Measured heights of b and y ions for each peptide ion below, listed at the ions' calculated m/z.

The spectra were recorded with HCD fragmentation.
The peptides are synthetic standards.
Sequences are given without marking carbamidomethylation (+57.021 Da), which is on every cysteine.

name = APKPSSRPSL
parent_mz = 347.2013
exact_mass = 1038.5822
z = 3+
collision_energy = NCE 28
743.405 | 100 = y7
372.206 | 12 = y7^2
436.253 | 8 = y8^2
646.352 | 7 = y6
484.780 | 4 = y9^2
559.320 | 4 = y5
132.102 | 3 = y1
454.751 | 3 = b9^2
316.187 | 2 = y3
169.097 | 2 = b2
362.709 | 2 = b7^2
871.500 | 1 = y8
297.192 | 1 = b3
219.134 | 1 = y2
472.288 | 1 = y4
280.164 | 1 = y5^2
$$$$

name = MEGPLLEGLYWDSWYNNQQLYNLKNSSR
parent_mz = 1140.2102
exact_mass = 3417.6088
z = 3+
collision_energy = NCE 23
1389.649 | 100 = y22^2
1325.128 | 92 = y21^2
1240.075 | 64 = y19^2
1158.543 | 46 = y18^2
641.333 | 38 = b6
1446.191 | 38 = y23^2
770.375 | 26 = b7
1007.990 | 25 = y16^2
1065.504 | 25 = y17^2
261.090 | 18 = b2
1579.770 | 17 = y26^2
528.249 | 16 = b5
940.481 | 16 = b9
463.226 | 15 = y4
1296.617 | 15 = y20^2
818.448 | 13 = y7
981.511 | 13 = y8
591.321 | 12 = y5
318.112 | 11 = b3
789.903 | 11 = y13^2
964.474 | 11 = y15^2
871.434 | 10 = y14^2
1103.544 | 9 = b10
1094.595 | 9 = y9
732.881 | 7 = y12^2
1222.654 | 7 = y10
1551.259 | 7 = y25^2
704.405 | 7 = y6
349.183 | 7 = y3
827.397 | 6 = b8
547.801 | 5 = y9^2
1502.733 | 5 = y24^2
491.259 | 5 = y8^2
611.831 | 4 = y10^2
1289.623 | 4 = b11
1578.798 | 4 = y13
175.119 | 3 = y1
1464.755 | 3 = y12
262.151 | 3 = y2
1741.862 | 3 = y14
409.728 | 3 = y7^2
675.860 | 3 = y11^2
415.165 | 2 = b4
1350.712 | 2 = y11
1644.292 | 2 = y27^2
1404.650 | 2 = b12
1840.825 | 1 = b15
1677.762 | 1 = b14
$$$$

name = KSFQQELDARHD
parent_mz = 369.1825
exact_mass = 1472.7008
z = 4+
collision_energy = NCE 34
613.269 | 100 = y5
498.242 | 95 = y4
249.625 | 90 = y4^2
307.138 | 53 = y5^2
363.680 | 52 = y6^2
271.104 | 39 = y2
363.203 | 35 = b3
216.134 | 34 = b2
134.045 | 32 = y1
427.205 | 26 = y3
491.261 | 18 = b4
428.201 | 17 = y7^2
726.353 | 16 = y6
420.199 | 12 = y10^3
855.396 | 5 = y7
246.134 | 3 = b4^2
$$$$